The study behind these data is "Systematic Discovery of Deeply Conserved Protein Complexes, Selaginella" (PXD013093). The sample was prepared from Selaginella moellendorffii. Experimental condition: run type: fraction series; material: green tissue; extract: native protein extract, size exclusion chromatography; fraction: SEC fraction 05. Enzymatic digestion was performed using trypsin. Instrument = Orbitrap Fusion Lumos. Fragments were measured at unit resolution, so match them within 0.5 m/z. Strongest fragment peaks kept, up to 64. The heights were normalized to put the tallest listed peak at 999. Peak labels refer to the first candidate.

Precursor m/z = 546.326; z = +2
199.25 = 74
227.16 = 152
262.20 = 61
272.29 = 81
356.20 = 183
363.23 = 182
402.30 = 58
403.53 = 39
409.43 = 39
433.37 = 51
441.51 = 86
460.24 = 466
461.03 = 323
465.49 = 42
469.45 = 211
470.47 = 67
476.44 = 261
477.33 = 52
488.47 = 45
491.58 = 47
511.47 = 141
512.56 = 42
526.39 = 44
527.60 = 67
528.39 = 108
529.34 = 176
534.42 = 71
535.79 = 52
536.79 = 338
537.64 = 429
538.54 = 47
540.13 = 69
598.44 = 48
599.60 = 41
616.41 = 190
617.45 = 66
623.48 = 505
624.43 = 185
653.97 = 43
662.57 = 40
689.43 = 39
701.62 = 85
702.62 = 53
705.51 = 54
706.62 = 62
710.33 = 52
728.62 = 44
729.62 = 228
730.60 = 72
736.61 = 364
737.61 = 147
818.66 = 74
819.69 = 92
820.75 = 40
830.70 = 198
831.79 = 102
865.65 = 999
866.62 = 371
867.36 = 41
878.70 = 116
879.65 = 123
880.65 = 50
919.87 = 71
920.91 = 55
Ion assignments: 865.65: y7, 623.48: y5, 537.64: prec-H2O²⁺, 866.62: y7 M+1, 736.61: y6, 476.44: y4, 729.62: b6, 469.45: b4, 830.70: b7, 616.41: b5, 624.43: y5 M+1, 363.23: y3, 737.61: y6 M+1, 831.79: b7 M+1, 701.62: a6, 199.25: a2, 730.60: b6 M+1, 470.47: b4 M+1, 617.45: b5 M+1, 262.20: y2, 477.33: y4 M+1, 433.37: y7²⁺, 598.44: b5-H2O
Candidate sequences:
  LLEIFLTSR	99%
Molecular formula: C51H86N12O14
Calculated monoisotopic mass: 1090.6386 Da
Intensity explained: 57%
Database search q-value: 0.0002
Stretches of unproven order: S8-R9